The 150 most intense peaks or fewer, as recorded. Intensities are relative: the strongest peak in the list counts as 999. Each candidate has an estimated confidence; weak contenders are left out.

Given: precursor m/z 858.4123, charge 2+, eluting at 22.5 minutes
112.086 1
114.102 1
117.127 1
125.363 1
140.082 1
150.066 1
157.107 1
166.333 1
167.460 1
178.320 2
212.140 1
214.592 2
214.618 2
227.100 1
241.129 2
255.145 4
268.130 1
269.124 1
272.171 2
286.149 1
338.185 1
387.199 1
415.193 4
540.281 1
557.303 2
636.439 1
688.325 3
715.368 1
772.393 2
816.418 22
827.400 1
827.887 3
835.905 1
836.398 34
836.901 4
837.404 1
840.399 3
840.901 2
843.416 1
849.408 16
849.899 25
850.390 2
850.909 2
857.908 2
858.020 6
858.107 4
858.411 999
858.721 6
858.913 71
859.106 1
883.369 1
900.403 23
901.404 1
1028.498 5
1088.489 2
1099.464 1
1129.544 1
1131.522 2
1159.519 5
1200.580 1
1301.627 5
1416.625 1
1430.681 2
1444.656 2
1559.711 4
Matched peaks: 858.411 is parent++, 858.913 is parent++ M+1, 849.899 is parent-NH3++, 900.403 is b(8), 816.418 is y(8), 849.408 is parent-H2O++, 1159.519 is b(11), 1301.627 is y(13), 1028.498 is y(10), 255.145 is y(2)-NH3, 415.193 is b(3), 1559.711 is y(15), 688.325 is b(6), 557.303 is y(5), 1444.656 is b(14), 272.171 is y(2), 1131.522 is a(11), 1430.681 is y(14), 1088.489 is b(10), 269.124 is b(2)-NH3, 1200.580 is y(12), 1129.544 is y(11), 883.369 is b(8)-NH3, 540.281 is y(5)-NH3, 157.107 is y(1)-H2O, 286.149 is b(2), 901.404 is b(8) M+1, 715.368 is y(7), 387.199 is a(3), 112.086 is immonium R-NH3
Suggested sequence: REETATPDTSAPSTPR
Confidence in the match: 99%
Molecular formula: C69H114N22O29
Mass error: -1.3 ppm
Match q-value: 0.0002
Measured neutral mass: 1714.810 Da

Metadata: The study covers Yarrowia lipolytica and Rhodotorula toruloides. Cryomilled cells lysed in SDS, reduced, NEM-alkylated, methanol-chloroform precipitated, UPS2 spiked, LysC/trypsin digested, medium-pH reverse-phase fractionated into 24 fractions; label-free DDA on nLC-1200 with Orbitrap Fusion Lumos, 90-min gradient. Experimental condition: strain: IFO0880; material: cells; method: label-free data-dependent acquisition, Orbitrap Fusion Lumos. The digest was prepared with trypsin. Fragmentation by HCD.